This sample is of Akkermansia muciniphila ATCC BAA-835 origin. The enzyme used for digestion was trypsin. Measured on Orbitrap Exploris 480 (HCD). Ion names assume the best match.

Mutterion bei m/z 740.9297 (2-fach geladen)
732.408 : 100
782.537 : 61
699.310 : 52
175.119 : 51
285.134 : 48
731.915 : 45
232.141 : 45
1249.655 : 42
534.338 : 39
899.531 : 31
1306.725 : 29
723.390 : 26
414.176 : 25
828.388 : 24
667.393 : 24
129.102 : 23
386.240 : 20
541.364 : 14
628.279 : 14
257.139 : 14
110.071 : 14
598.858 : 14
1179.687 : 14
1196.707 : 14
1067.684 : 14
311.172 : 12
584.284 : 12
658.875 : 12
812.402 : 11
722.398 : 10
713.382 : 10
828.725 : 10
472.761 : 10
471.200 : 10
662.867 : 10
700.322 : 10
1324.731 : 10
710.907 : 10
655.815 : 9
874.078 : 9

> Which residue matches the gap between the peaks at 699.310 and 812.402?
Gap of 113.092 observed, consistent with residue mass 113.084 for leucine or isoleucine (L/I).

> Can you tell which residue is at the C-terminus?
R (arginine).

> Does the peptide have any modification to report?
No.

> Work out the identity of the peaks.
110.071: Imm-H
175.119: y1+
257.139: a2+
285.134: b2+
414.176: b3+
471.200: b4+
534.338: y9++
541.364: y4+
584.284: b5+
598.858: y10++
658.875: y11-NH3++
667.393: y11++
699.310: b6+
731.915: precursor-H2O++
732.408: precursor-NH3++
782.537: y6+
812.402: b7+
1067.684: y9+
1179.687: y10-NH3+
1196.707: y10+
1306.725: b11+

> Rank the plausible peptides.
FHEGIDIKPLRR
Reliability: fairly confident, 90%

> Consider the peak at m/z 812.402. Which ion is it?
Assignment for m/z 812.402: b7+, i.e. the first 7 residues (FHEGIDI), charge 1+.